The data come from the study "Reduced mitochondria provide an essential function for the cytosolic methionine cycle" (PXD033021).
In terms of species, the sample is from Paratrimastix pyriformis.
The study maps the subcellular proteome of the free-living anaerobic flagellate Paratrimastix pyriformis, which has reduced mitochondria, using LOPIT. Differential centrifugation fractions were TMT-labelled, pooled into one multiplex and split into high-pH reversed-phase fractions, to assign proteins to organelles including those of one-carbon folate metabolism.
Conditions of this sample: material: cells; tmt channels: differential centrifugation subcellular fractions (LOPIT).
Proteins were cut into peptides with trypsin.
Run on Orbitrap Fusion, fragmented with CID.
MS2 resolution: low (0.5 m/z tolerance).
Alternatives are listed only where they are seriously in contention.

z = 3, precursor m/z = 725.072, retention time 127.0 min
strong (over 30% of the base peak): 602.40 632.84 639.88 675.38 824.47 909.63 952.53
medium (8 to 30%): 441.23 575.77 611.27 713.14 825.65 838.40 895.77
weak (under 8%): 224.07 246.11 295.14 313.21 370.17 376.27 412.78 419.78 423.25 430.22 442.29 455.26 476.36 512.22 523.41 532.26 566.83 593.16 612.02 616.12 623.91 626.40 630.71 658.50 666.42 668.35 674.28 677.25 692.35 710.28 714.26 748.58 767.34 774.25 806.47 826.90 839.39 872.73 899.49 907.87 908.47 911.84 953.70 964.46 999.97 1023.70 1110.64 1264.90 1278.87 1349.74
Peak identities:
430.22,y4
626.40,y6 +PV
824.47,y8 +PT
412.78,y8 2+
952.53,y10 +GA
1023.70,y11 +A
1110.64,y12 +S
632.84,y14 2+ +PG
668.35,y15 2+ +A
476.36,b2 +[+229.1629]-VF
767.34,b5 +SFG
838.40,b6 +A
909.63,b7 +A
455.26,b7 2+
611.27,b11 2+
639.88,b12 2+ +G
1349.74,b13 +A
675.38,b13 2+
872.73,b17 2+
908.47,b18 2+ +A
964.46,b19 2+ +L
623.91,y14-H2O 2+
566.83,b10-H2O 2+
602.40,b11-H2O 2+
666.42,b13-H2O 2+
825.65,y8 13C
839.39,b6 13C
953.70,y10 13C
Best candidate: [+229.1629]-VFSFGAAPGSAGAPTPVALAR (very strong, 99%)
Formula: C97[13C]4H158N25[15N]O27; Bond coverage: 13 of 20; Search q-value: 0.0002; Neutral mass: 2172.194 Da; Residues the ladder does not order: V1-F2, S3-G5, P8-G9, P14-T15, P16-V17, A20-R21